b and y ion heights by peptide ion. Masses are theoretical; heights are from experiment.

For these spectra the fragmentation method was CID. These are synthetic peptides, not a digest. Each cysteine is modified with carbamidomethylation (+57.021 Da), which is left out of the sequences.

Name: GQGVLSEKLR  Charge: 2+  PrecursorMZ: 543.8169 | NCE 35
175.119	5	y1
186.087	13	b2
243.109	13	b3
288.203	9	y2
316.690	1	y5++
342.177	12	b4
373.232	3	y6++
400.219	1	b8++
416.298	23	y3
422.766	9	y7++
451.277	71	y8++
455.261	3	b5
515.306	7	y9++
545.341	1	y4
632.373	57	y5
671.336	4	b7
745.457	100	y6
799.431	3	b8
844.525	7	y7
901.547	45	y8
912.515	11	b9

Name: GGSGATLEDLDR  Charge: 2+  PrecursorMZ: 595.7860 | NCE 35
175.119	2	y1
202.082	1	b3
259.104	2	b4
290.146	10	y2
330.141	15	b5
403.230	12	y3
431.188	13	b6
431.219	13	y7++
466.738	1	y8++
495.249	3	y9++
518.257	41	y4
538.765	23	y10++
544.273	21	b7
567.275	2	y11++
647.299	82	y5
673.315	10	b8
760.384	65	y6
788.342	7	b9
861.431	100	y7
901.426	9	b10
932.468	13	y8
989.490	8	y9
1016.453	10	b11
1076.522	1	y10

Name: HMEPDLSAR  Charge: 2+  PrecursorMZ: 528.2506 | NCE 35
175.119	2	y1
246.156	1	y2
248.105	1	b4++
269.107	50	b2
281.153	1	y5++
329.680	3	y6++
333.188	2	y3
362.160	1	b6++
394.201	1	y7++
398.149	20	b3
405.676	1	b7++
441.195	1	b8++
446.272	45	y4
459.721	1	y8++
495.202	1	b4
561.299	2	y5
610.229	27	b5
658.352	79	y6
723.313	2	b6
787.394	100	y7
810.345	1	b7
881.382	4	b8
918.435	44	y8

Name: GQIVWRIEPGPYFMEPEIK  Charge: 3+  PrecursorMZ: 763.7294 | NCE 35
260.197	1	y2
299.171	4	b3
308.171	1	y5++
370.714	1	b6++
373.691	1	y6++
389.239	1	y3
398.240	3	b4
427.256	1	b7++
447.225	1	y7++
486.292	5	y4
491.777	4	b8++
528.757	1	y8++
540.303	2	b9++
568.814	4	b10++
577.284	12	y9++
584.319	2	b5
605.794	1	y10++
615.335	4	y5
617.341	1	b11++
654.321	100	y11++
698.872	3	b12++
718.842	5	y12++
740.420	3	b6
746.375	8	y6
772.406	1	b13++
837.927	4	b14++
853.435	10	y14++
853.504	10	b7
893.444	7	y7
902.448	5	b15++
946.474	27	y15++
950.974	1	b16++
982.547	41	b8
996.008	43	y16++
1015.496	2	b17++
1052.550	30	y17++
1056.507	1	y8
1072.038	3	b18++
1079.600	1	b9
1116.580	1	y18++
1136.621	5	b10
1153.560	3	y9
1210.581	2	y10
1233.674	1	b11
1307.634	8	y11
1396.737	1	b12
1436.677	1	y12
1543.806	1	b13
1549.761	1	y13
1803.889	1	b15

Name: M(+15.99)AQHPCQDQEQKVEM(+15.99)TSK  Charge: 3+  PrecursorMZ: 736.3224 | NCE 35
219.080	1	b2
234.145	1	y2
291.129	7	b5++
335.193	7	y3
347.138	9	b3
435.173	3	b7++
482.228	9	y4
484.197	27	b4
548.271	5	y9++
581.250	5	b5
611.271	25	y5
612.300	37	y10++
621.237	25	b10++
669.814	16	y11++
685.267	11	b11++
710.339	31	y6
741.281	3	b6
749.314	3	b12++
838.434	16	y7
862.385	100	y14++
863.370	22	b14++
869.339	5	b7
930.914	32	y15++
936.887	2	b15++
966.492	10	y8
984.366	40	b8
987.411	7	b16++
994.944	1	y16++
1030.927	13	b17++
1095.535	5	y9
1112.425	5	b9
1223.594	7	y10
1241.467	10	b10
1338.621	3	y11
1369.526	6	b11
1723.763	1	y14

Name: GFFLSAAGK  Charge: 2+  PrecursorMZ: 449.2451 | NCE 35
147.113	1	y1
204.134	4	y2
205.097	26	b2
217.124	1	y5++
273.666	1	y6++
275.171	4	y3
346.208	10	y4
347.200	32	y7++
352.166	32	b3
420.734	2	y8++
433.241	42	y5
465.250	14	b4
546.325	47	y6
552.282	7	b5
623.319	3	b6
693.393	100	y7
694.356	32	b7
751.377	1	b8